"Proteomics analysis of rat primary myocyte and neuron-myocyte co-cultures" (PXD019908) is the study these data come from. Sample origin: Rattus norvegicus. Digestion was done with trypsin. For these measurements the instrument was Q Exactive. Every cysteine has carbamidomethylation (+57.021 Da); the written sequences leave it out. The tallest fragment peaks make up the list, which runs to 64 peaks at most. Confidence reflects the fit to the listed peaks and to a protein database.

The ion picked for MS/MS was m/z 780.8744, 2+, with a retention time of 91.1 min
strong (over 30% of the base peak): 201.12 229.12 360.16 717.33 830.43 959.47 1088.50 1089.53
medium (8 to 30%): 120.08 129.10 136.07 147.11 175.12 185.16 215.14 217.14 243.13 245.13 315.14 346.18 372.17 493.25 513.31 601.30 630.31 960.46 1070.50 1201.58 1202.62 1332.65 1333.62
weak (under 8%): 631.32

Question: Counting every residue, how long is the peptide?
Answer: It contains 13 residues.

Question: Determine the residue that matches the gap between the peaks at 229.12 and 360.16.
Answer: A gap of 131.04 fits methionine (M), residue mass 131.04.

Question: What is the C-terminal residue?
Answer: Arginine, R.

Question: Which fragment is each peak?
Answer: y1 (175.12), y3 (346.18), y4 (493.25), y5 (630.31), y6 (717.33), y7 (830.43), y8 (959.47), y9 (1088.50), y10 (1201.58), y10++ (601.30), y11 (1332.65), b2 (229.12), b3 (360.16), y9-H2O (1070.50), a2 (201.12), IE-CO internal (215.14), IM-CO internal (217.14), IE internal (243.13), IM internal (245.13), IEE internal (372.17), imm. F (120.08)

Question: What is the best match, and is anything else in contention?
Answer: DIMIEELSHFGNR (99%)

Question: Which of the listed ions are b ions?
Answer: b2 and b3.

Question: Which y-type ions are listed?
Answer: y1, y3, y4, y5, y6, y7, y8, y9, y10 and y11.

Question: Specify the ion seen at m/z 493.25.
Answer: The annotation at m/z 493.25 is y4, which stands for the last 4 residues (FGNR), charge 1+.